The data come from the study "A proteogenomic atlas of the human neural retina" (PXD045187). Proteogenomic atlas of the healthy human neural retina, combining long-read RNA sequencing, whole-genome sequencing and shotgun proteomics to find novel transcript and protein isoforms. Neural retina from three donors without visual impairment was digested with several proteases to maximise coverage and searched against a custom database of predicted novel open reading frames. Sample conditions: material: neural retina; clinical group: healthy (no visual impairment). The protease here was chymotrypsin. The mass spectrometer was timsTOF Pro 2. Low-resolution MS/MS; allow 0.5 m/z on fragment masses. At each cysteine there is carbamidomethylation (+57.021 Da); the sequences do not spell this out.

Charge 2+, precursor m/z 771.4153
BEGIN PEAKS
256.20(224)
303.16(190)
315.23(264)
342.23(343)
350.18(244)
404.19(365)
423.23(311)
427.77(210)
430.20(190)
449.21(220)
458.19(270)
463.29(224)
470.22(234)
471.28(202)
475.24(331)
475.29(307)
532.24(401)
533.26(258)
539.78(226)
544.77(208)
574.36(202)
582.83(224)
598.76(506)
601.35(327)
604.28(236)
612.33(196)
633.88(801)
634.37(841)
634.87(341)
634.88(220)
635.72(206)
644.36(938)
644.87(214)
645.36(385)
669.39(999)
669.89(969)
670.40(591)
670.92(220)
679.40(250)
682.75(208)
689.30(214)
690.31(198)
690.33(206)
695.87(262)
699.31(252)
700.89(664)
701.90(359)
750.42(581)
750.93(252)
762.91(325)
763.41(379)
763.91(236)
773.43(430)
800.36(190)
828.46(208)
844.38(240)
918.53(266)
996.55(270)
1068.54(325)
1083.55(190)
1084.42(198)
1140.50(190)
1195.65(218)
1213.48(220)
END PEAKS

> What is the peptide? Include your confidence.
[Acetyl]-VLSPADKTNVKAAW
How sure: 99%
Lower-ranked matches: none found

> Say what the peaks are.
b_3	342.23
y_4-NH3	458.19
y_4	475.24
y_5	574.36
b_12++	633.88
y_12++	644.36
b_13++	669.39
y_13++	700.89
b_11	1195.65